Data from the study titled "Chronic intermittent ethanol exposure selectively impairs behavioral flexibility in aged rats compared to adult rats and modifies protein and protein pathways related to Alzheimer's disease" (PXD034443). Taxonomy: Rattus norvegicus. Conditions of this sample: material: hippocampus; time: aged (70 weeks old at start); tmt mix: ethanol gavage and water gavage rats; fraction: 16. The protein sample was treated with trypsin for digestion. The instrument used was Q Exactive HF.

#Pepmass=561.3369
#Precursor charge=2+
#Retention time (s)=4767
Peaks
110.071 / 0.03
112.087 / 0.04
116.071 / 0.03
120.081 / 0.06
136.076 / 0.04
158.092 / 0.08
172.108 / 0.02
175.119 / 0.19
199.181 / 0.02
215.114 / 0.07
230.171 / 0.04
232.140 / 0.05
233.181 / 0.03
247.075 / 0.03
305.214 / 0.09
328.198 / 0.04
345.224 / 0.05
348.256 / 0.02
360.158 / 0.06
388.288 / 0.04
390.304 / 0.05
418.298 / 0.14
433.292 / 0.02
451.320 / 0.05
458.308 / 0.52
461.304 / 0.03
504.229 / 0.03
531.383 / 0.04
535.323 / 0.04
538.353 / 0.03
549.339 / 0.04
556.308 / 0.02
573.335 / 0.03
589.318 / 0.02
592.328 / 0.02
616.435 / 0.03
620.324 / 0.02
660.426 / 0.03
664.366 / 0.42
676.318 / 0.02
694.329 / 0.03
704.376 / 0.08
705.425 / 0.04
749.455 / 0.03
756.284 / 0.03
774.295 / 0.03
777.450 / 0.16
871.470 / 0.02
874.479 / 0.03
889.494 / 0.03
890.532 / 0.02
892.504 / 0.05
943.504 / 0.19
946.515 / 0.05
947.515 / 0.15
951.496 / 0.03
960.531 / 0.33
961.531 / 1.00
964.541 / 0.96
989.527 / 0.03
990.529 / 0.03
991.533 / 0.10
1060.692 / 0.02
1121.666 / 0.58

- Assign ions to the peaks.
  175.119 -> y1; 232.140 -> y2; 345.224 -> y3; 458.308 -> y4; 573.335 -> y5; 704.376 -> y6; 418.298 -> b1; 549.339 -> b2; 664.366 -> b3; 777.450 -> b4; 890.532 -> b5; 158.092 -> y1-17; 215.114 -> y2-17; 328.198 -> y3-17; 556.308 -> y5-17; 390.304 -> a1; 749.455 -> a4; 1121.666 -> parent; 360.158 -> int MDI; 112.087 -> immonium R-17; 305.214 -> intact tag

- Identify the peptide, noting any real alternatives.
  1. [+304.2071]-IMDILGR	almost certain, 99%

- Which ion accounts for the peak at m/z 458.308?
  Ion: y4. m/z: 458.308. Corresponds to the last 4 residues (ILGR), charge 1+.